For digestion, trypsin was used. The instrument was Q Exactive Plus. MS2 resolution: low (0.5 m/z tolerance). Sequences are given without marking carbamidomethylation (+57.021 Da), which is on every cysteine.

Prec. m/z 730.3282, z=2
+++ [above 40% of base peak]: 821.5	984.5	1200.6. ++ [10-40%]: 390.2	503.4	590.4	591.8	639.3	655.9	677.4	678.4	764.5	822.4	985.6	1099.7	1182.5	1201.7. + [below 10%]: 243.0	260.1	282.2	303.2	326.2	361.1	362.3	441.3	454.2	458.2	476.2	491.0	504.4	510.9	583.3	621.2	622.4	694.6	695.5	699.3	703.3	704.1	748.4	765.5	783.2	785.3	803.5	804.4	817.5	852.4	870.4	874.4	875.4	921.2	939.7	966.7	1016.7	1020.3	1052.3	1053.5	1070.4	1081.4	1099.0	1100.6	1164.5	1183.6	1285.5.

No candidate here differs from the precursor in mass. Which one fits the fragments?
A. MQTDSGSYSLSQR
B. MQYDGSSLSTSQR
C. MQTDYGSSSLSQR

Answer: C (MQTDYGSSSLSQR). How many b and y ions does each candidate match? 13 for A, 7 for B and 18 for C.

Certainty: 99%
Assigned peaks: 821.5 = y8, 1200.6 = y11, 984.5 = y9, 1099.7 = y10, 677.4 = y6, 764.5 = y7, 390.2 = y3, 1201.7 = y11 13C, 590.4 = y5, 1182.5 = y11-H2O, 503.4 = y4, 822.4 = y8 13C, 655.9 = y12-H2O^2, 985.6 = y9 13C, 639.3 = b5, 621.2 = b5-H2O, 260.1 = b2, 243.0 = b2-NH3, 476.2 = b4, 1100.6 = y10 13C, 870.4 = b8, 803.5 = y8-H2O, 765.5 = y7 13C, 1053.5 = b10-NH3, 1070.4 = b10, 361.1 = b3, 303.2 = y2, 458.2 = b4-H2O, 852.4 = b8-H2O, 1285.5 = b12, 504.4 = y4 13C